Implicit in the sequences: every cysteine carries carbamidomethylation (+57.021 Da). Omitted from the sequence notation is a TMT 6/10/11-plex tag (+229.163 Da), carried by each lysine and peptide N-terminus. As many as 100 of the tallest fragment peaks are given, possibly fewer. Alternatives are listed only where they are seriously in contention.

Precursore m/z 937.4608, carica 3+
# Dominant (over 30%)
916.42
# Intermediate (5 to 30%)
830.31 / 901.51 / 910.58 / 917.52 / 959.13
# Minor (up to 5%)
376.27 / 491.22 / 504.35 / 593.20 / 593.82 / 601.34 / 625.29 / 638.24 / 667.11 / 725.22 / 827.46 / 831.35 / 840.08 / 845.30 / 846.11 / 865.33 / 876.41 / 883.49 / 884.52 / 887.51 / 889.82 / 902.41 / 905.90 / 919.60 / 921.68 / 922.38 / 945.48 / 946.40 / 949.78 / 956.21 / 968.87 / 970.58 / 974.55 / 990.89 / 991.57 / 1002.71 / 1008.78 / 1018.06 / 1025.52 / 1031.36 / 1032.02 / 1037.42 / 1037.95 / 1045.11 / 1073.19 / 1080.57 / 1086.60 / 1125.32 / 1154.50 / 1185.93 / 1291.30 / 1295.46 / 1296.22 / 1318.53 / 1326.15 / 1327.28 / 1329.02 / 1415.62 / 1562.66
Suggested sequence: TGM(ox)IESNRDFPGLSDDYYGAK (probable)
Modified residues: oxidation on M3; Formula: C117[13C]8H190N28[15N]2O41S; Matched intensity: 5%; Backbone bonds with an ion: 4 of 20; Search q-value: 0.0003; Organism: Mus musculus; Neutral mass: 2809.361 Da; Order not fixed by the main ion series: T1-D9, F10-D15, Y17-A20
Peak annotations: y1 = 376.27, b9^2 = 625.29, y6 = 945.48, y6 isotope = 946.40, b16^2 = 990.89

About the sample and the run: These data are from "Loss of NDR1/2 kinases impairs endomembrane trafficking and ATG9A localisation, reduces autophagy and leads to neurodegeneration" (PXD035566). Taxon: Mus musculus. Experimental condition: strain: C57BL/6J background; material: hippocampus; time: postnatal day 20; extract: total proteome (phospho-enrichment flow-through), high-pH reversed-phase fraction; tmt mix: 5 control and 5 Ndr1/2 double knockout hippocampi; fraction: high-pH fraction 4. Protein digestion was performed with trypsin. Tandem mass spectra were obtained on Orbitrap Eclipse by means of CID fragmentation. Low-resolution MS/MS; allow 0.5 m/z on fragment masses.